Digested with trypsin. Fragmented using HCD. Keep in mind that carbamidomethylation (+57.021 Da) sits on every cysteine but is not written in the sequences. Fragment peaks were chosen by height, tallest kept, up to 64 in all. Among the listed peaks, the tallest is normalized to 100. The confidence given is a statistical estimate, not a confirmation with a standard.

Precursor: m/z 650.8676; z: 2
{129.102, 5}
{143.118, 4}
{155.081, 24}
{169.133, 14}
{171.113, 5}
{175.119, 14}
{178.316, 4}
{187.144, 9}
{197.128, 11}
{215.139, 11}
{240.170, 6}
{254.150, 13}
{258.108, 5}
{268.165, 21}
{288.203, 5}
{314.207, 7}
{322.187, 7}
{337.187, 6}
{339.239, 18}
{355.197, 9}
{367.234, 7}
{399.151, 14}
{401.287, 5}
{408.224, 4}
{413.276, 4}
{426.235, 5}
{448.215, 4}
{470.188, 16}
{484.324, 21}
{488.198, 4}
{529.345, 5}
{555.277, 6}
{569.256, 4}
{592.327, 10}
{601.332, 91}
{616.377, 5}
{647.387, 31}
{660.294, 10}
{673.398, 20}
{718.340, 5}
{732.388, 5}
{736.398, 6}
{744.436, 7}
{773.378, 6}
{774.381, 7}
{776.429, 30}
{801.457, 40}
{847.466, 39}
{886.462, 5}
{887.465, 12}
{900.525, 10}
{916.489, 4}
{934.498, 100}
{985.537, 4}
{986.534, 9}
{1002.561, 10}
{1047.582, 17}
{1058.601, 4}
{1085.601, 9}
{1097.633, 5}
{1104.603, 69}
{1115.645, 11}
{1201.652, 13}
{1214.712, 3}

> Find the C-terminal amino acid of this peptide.
R (arginine).

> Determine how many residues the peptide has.
The peptide has 12 residues.

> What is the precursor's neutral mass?
1299.721 Da, where the mass equals 2 times (m/z − 1.00728).

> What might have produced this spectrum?
#1 VPGLSAEYPVIR, probability 0.99

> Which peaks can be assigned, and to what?
- 175.119: y1
- 288.203: y2
- 484.324: y4
- 647.387: y5
- 776.429: y6
- 847.466: y7
- 934.498: y8
- 1047.582: y9
- 1104.603: y10
- 1201.652: y11
- 601.332: y11^2
- 197.128: b2
- 254.150: b3
- 367.234: b4
- 916.489: y8-H2O
- 592.327: y11-H2O^2
- 169.133: a2
- 339.239: a4
- 143.118: int. GL-CO
- 155.081: int. PG
- 171.113: int. GL
- 268.165: int. PGL
- 355.197: int. PGLS
- 426.235: int. PGLSA
- 555.277: int. PGLSAE
Likely also present: ETADAVPVKKPTTYSIVGAGSQILR (4+, m/z 651.11): y3 401.287, b5 488.198, y4 529.345, y5 616.377, y6 673.398, y7 744.436, y8 801.457, y9 900.525